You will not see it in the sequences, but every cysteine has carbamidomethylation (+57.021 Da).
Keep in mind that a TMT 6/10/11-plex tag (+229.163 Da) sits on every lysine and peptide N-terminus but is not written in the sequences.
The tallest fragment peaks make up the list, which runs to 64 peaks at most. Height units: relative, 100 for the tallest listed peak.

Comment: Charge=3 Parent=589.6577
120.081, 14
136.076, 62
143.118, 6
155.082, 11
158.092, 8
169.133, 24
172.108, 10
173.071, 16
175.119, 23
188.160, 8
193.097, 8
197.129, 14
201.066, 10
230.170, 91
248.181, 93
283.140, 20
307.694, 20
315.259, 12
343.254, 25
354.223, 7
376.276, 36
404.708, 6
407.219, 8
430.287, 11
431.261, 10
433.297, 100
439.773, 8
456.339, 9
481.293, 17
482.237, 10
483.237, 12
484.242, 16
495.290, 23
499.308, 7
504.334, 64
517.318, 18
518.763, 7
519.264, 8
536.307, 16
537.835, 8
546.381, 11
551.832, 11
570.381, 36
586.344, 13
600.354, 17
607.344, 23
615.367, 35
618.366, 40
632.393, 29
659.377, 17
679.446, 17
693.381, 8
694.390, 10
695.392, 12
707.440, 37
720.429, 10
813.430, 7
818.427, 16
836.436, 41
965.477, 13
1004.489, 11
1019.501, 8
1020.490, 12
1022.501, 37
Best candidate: LSSTW(+31.99)EGIQAGK 90%
PTMs: dioxidation on W5; Chemical formula: C72[13C]8H129N17[15N]2O25; Error: -5.8 ppm; Share of listed intensity explained: 45%; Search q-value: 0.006; From protein: Transaldolase (TALDO1, P37837); Protein positions: 143-154
Assigned peaks:
  230.170 tag ion
  315.259 a(1)
  343.254 b(1)
  376.276 y(1)
  430.287 b(2)
  433.297 y(2)
  499.308 b(3)-H2O
  504.334 y(3)
  517.318 b(3)
  600.354 b(4)-H2O
  615.367 y(4)-NH3
  618.366 b(4)
  632.393 y(4)
  818.427 b(5)-H2O
  836.436 b(5)
  965.477 b(6)
  1004.489 b(7)-H2O
  1022.501 b(7)

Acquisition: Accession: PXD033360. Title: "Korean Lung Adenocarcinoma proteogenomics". Material from Homo sapiens was analysed. Experimental condition: material: lung tissue; clinical group: never-smoker lung adenocarcinoma without EGFR or ALK alteration; extract: tryptic peptides, high-pH reversed-phase fraction, global proteome; fraction: 4. Enzymatic digestion was performed using trypsin. Instrument: Q Exactive (fragmentation by HCD).